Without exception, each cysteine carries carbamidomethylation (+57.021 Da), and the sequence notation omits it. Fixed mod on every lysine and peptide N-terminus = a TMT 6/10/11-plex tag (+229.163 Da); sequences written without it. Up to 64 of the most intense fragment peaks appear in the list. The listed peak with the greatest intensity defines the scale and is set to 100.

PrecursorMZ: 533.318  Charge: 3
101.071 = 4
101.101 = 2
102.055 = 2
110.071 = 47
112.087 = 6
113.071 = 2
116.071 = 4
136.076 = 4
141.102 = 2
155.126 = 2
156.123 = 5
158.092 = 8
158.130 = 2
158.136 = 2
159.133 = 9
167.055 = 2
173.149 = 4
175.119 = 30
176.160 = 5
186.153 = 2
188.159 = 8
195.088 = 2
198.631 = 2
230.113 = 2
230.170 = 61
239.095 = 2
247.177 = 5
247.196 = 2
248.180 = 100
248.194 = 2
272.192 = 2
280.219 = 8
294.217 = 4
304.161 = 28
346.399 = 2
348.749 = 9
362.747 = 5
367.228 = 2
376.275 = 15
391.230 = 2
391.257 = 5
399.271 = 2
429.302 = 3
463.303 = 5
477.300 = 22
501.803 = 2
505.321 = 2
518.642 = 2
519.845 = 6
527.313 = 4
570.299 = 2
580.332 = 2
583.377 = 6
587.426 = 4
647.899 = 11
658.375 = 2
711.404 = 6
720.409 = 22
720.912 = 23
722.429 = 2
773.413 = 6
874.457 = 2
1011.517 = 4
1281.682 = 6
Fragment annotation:
ion	m/z
Imm-Q	101.071
Imm-E	102.055
Imm-H	110.071
Imm-R-NH3	112.087
y1-NH3	158.092
y1	175.119
cleaved tag	230.170
b1 2+	294.217
y2	304.161
b2 2+	362.747
b4 2+	477.300
prec-H2O 3+	527.313
b6 2+	583.377
b1	587.426
b7 2+	647.899
y6	773.413
y7	874.457
y8	1011.517
Peptide: KHTQIVEER
How sure: almost certain, 99%
Modifications: only the fixed ones; Theoretical neutral mass: 1596.9353 Da; Precursor neutral mass: 1596.932 Da; Peptide ends: one end was not made by the enzyme

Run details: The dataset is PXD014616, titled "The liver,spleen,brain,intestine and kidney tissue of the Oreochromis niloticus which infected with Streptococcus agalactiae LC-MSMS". The analysed material came from Oreochromis niloticus niloticus. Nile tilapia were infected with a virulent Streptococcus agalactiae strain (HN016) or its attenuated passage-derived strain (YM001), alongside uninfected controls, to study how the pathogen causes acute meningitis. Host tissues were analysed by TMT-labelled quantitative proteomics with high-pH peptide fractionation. Sample details: fraction: 10. Digestion protease: trypsin. Fragmentation by HCD; spectra measured on Q Exactive.